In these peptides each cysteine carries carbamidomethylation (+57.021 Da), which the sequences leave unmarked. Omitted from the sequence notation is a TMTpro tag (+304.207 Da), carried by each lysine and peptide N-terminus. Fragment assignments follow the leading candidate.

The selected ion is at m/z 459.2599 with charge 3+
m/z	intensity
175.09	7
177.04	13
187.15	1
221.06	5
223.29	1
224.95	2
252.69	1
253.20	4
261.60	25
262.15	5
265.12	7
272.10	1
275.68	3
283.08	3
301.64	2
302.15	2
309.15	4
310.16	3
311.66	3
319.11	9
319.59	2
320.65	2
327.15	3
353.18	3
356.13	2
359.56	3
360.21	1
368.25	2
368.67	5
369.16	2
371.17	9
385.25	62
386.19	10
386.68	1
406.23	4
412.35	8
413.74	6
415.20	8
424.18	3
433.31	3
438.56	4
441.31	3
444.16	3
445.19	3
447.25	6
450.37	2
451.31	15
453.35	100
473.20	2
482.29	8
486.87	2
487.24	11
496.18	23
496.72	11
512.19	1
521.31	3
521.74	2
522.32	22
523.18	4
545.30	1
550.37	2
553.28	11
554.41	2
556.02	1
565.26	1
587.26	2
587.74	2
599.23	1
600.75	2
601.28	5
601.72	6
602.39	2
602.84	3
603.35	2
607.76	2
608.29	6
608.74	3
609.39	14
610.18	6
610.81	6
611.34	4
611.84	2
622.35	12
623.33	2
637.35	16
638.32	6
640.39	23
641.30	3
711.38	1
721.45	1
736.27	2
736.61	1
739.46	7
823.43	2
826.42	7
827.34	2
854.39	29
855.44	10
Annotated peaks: y1 +R at 175.09, y3 +PI at 385.25, y4 +H at 522.32, y4²⁺ at 261.60, y5 +D at 637.35, y5²⁺ at 319.11, y6²⁺ +V at 368.67, y7²⁺ +S at 412.35, b1 +T at 406.23, b2 +F at 553.28, b3 +S at 640.39, b4 +V at 739.46, b5 +D at 854.39, b6²⁺ +H at 496.18, b3-H2O at 622.35, b6-H2O²⁺ at 487.24, precursor-H2O³⁺ at 453.35, y3+i at 386.19, y4+i at 523.18, b2+i at 554.41, b3-H2O+i at 623.33, y5+i at 638.32, b3+i at 641.30, b5+i at 855.44
Proposed peptide: TFSVDHPIR, probability 99%
Mods: only the fixed ones; Calculated monoisotopic mass: 1374.7580 Da; Share of listed intensity explained: 61%; Backbone bonds with an ion: 7 of 8; Precursor neutral mass: 1374.758 Da

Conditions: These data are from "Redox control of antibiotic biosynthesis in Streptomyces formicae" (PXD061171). Sample from Streptomyces formicae. Sample details: material: whole-cell biomass; medium: SFM agar; time: 5 days growth. Protease: trypsin. Tandem mass spectra were obtained on Orbitrap Eclipse by means of CID fragmentation. Fragments were measured at unit resolution, so match them within 0.5 m/z.